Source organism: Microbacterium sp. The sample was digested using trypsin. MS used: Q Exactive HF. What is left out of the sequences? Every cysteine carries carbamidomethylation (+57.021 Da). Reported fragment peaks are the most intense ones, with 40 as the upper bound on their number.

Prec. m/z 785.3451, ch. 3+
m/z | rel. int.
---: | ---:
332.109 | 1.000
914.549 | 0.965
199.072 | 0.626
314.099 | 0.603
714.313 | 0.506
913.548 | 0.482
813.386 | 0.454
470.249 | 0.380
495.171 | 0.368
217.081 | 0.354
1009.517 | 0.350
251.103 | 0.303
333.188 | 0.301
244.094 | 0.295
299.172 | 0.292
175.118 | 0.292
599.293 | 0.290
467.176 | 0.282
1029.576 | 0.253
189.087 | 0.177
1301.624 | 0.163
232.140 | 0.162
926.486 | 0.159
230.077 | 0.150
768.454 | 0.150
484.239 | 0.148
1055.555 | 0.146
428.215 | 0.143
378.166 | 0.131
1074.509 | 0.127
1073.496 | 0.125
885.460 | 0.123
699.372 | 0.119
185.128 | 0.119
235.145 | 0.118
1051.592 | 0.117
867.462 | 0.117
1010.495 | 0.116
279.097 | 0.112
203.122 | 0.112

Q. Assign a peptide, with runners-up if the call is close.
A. DTDYVVMNDEVM(ox)IVDEHTGR (fairly high, 95%)

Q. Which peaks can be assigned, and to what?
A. 175.118 y1; 232.140 y2; 333.188 y3; 470.249 y4; 599.293 y5; 714.313 y6; 813.386 y7; 1073.496 y9; 1301.624 y11; 217.081 b2; 332.109 b3; 495.171 b4; 199.072 b2-H2O; 314.099 b3-H2O; 189.087 a2; 467.176 a4; 230.077 internal ND; 251.103 internal DY-CO; 279.097 internal DY; 378.166 internal DYV